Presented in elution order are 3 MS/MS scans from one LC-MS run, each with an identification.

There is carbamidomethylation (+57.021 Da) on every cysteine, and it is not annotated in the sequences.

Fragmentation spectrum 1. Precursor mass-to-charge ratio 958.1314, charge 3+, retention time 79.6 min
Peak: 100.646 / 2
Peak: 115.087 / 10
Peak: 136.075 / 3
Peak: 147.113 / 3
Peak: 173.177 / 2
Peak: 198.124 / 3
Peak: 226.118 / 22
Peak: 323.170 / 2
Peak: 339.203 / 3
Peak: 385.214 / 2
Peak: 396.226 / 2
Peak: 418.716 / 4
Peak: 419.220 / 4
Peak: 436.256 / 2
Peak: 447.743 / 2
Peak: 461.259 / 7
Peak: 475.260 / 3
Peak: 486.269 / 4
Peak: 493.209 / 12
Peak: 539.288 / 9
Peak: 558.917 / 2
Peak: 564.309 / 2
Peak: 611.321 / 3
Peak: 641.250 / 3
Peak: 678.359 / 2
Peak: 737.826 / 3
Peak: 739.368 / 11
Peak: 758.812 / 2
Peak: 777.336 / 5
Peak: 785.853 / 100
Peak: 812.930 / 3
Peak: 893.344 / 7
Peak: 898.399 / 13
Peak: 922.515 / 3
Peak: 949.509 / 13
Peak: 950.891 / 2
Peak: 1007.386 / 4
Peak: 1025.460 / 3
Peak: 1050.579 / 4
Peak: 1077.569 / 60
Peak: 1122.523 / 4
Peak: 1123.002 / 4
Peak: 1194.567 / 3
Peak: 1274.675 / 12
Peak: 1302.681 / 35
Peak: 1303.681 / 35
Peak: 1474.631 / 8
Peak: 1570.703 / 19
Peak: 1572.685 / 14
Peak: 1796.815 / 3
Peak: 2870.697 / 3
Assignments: 147.113: y1 +K; 493.209: y4 +GCE; 893.344: y8; 1007.386: y9 +N; 1570.703: y14; 785.853: y14++; 898.399: y16++ +PQ; 385.214: b3 +VER; 611.321: b5 +PE; 739.368: b7 +AG; 418.716: b8++ +P; 949.509: b9 +L; 475.260: b9++; 1077.569: b10 +Q; 539.288: b10++; 1302.681: b12 +PQ; 812.930: b15++ +PPQ; 777.336: y14-NH3++; 1122.523: y21-H2O++; 1123.002: y21-NH3++; 198.124: internal-QP-CO; 226.118: internal-QP; 323.170: internal-PQP; 339.203: internal-PLQ; 396.226: internal-GPLQ; 436.256: internal-PLQP; 678.359: internal-PPQIQN; 419.220: b8++ M+1; 1303.681: b12 M+1
Best match: VERPEAGPLQPQPPQIQNGPMN[+0.9840]GCEK
How sure: probable, 90%
Competing matches: n/a
Mods: deamidation on N22
Bonds covered: 12 of 25
Source protein: SPATS2-like protein (SPATS2L, Q9NUQ6)
Taxon: Homo sapiens

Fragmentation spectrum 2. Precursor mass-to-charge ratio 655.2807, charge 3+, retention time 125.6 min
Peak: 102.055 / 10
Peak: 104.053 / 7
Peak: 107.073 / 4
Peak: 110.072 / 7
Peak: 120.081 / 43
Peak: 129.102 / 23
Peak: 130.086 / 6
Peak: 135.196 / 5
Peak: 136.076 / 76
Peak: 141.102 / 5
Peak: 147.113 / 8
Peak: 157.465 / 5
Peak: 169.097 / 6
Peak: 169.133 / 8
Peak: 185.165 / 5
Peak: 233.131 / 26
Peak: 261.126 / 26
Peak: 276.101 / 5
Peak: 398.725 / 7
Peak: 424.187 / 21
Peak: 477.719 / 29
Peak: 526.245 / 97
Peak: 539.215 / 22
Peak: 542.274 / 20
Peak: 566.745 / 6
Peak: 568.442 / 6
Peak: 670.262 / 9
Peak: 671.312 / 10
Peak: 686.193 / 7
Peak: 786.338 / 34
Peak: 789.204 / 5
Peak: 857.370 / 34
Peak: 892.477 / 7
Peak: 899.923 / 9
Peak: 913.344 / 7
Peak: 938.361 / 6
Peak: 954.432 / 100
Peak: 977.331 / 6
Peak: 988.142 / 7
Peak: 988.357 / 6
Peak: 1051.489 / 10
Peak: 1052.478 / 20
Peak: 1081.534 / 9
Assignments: 542.274: y4; 671.312: y5 +E; 786.338: y6 +D; 857.370: y7 +A; 954.432: y8 +P; 477.719: y8++; 1051.489: y9 +P; 526.245: y9++; 261.126: b2 +M[+15.9949]L; 424.187: b3 +Y; 539.215: b4 +D; 670.262: b5 +M; 913.344: b7 +EN; 233.131: a2; 141.102: internal-PA-CO; 169.097: internal-PA; 102.055: Imm-E; 104.053: Imm-M; 120.081: Imm-F; 136.076: Imm-Y
Best match: M[+15.9949]LYDMENPPADEYFGR
How sure: secure, 99%
Competing matches: n/a
Mods: oxidation on M1
Bonds covered: 10 of 15
Source protein: Lipoma-preferred partner (LPP, Q93052)
Taxon: Homo sapiens

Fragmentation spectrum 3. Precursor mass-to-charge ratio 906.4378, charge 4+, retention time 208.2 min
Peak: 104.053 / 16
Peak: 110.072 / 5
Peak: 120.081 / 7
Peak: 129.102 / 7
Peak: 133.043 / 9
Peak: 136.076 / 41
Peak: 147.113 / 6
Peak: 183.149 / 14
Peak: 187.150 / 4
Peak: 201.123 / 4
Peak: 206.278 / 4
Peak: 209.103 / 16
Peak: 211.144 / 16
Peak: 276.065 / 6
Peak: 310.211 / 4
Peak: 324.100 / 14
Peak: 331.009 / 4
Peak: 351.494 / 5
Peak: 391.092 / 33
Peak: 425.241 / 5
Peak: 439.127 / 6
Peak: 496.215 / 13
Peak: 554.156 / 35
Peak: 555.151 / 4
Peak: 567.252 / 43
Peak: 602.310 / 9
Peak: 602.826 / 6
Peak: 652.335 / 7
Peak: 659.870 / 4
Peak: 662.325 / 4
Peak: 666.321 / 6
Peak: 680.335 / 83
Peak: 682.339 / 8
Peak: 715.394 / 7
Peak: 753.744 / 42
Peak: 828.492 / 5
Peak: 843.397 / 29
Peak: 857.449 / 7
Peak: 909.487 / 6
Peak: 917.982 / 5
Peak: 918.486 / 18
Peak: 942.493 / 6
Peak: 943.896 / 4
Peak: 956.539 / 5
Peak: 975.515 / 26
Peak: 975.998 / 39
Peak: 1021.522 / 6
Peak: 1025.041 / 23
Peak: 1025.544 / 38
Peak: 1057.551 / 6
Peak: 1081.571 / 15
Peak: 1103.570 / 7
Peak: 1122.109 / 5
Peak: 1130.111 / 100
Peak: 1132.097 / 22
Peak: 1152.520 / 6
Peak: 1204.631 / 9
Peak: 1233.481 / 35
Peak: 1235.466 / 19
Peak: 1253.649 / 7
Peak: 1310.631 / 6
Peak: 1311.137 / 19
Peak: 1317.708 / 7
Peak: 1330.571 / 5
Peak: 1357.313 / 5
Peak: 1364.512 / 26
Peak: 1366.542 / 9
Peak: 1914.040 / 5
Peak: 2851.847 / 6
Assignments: 147.113: y1 +K; 857.449: y8; 956.539: y9 +V; 1204.631: y11 +TF; 602.826: y11++; 1317.708: y12 +L; 917.982: y16++; 975.515: y17++ +D; 1025.041: y18++ +V; 1081.571: y19++ +L; 1130.111: y20++ +P; 753.744: y20+++; 1310.631: y23++ +DDM; 209.103: b2 +HA; 496.215: b5 +TGE; 567.252: b6 +A; 680.335: b7 +I; 843.397: b8 +Y; 1233.481: b11 +CDD; 1364.512: b12 +M; 129.102: y1-H2O; 201.123: y2-NH3; 909.487: y16-NH3++; 662.325: b7-H2O; 183.149: internal-PL-CO; 211.144: internal-PL; 276.065: internal-CD; 310.211: internal-PLV; 324.100: internal-YC; 391.092: internal-CDD; 425.241: internal-PLVD; 439.127: internal-YCD; 554.156: internal-YCDD; 682.339: internal-PLVDQE; 104.053: Imm-M; 110.072: Imm-H; 120.081: Imm-F; 133.043: Imm-C(cam); 136.076: Imm-Y; 1025.544: y18++ M+1
Best match: HATGEAIYCDDMPLVDQELFLTFVTSSRAHAK
How sure: secure, 99%
Competing matches: n/a
Mods: only the fixed ones
Bonds covered: 17 of 31
Source protein: Aldehyde oxidase (AOX1, Q06278)
Taxon: Homo sapiens

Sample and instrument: The sample material stems from Homo sapiens. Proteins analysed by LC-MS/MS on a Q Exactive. Sample details: method: Q Exactive, LC-MS/MS. Enzymatic digestion was performed using trypsin. Precursors were fragmented using HCD.